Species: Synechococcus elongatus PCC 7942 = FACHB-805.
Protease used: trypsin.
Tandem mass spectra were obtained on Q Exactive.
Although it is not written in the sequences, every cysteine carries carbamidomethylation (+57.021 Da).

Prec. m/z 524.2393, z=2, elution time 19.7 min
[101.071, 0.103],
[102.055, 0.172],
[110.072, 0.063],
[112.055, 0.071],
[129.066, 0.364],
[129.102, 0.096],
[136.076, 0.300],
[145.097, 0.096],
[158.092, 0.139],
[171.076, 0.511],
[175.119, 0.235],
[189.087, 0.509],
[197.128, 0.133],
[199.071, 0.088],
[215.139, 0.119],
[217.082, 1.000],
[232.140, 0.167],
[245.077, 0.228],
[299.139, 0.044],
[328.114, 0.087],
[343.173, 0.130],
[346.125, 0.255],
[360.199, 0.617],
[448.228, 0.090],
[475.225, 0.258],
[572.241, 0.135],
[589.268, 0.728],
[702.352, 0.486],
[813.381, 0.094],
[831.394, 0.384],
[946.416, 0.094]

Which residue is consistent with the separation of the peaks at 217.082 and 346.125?
They sit 129.043 apart, and that matches glutamate (E) (residue mass 129.043).

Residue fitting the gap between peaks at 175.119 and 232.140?
The distance between the peaks is 57.021, which fits the residue mass of glycine (G), 57.021.

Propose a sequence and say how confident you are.
TDELNDQGR - 99%

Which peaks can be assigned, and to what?
y1 175.119, y2 232.140, y3 360.199, y4 475.225, y5 589.268, y6 702.352, y7 831.394, y8 946.416, b2 217.082, b3 346.125, y1-NH3 158.092, y3-NH3 343.173, y5-NH3 572.241, y7-H2O 813.381, b2-H2O 199.071, b3-H2O 328.114, a2 189.087, internal DE 245.077, immonium Q 101.071, immonium E 102.055

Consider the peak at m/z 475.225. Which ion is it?
m/z 475.225 is identified as y4, representing the last 4 residues (DQGR), charge 1+.

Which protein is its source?
Uncharacterized protein mut3D (mut3D, O05160), residues 48 to 56 (other genes whose proteins hold it: 1).

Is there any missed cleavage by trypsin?
None were missed.

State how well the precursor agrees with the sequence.
m/z calculated: 524.2387. Resulting error: +1.1 ppm.